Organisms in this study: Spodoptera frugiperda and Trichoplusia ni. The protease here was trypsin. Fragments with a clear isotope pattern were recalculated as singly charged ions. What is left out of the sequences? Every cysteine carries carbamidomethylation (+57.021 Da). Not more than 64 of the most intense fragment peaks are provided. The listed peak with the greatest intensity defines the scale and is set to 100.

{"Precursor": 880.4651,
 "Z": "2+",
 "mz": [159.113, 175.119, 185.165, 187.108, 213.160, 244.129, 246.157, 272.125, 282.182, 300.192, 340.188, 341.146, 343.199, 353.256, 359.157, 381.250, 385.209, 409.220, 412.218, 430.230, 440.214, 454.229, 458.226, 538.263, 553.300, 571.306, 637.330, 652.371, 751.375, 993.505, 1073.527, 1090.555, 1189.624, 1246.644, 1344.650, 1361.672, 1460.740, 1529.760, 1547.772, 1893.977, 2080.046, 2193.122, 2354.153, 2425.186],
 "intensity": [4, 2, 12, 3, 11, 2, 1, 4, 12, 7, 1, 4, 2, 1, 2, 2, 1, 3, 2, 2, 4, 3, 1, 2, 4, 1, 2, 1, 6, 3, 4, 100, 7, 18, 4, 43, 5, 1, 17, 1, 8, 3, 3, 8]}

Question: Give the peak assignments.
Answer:
175.119	y1
246.157	y2
409.220	y3
538.263	y4
637.330	y5
751.375	y6
993.505	y8
1090.555	y9
1189.624	y10
1246.644	y11
1361.672	y12
1460.740	y13
1547.772	y14
213.160	b2
300.192	b3
571.306	b6
1073.527	y9-NH3
1344.650	y12-NH3
1529.760	y14-H2O
282.182	b3-H2O
381.250	b4-H2O
553.300	b6-H2O
652.371	b7-H2O
185.165	a2
159.113	int VS-CO
187.108	int VS
272.125	int VN(+0.98)G
340.188	int PLE
359.157	int SVN(+0.98)G
454.229	int PLEN

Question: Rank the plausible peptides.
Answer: IVSVN(+0.98)GVPLENVEYAR
Certainty: 0.99

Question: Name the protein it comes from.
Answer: Tight junction protein ZO-1 isoform X1 (LOC118277837, A0A9R0DGR8, Spodoptera frugiperda), residues 228 to 243 (shared; other genes: 2).

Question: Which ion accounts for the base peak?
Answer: m/z 1090.555, ion y9, the last 9 residues (PLENVEYAR), charge 1+.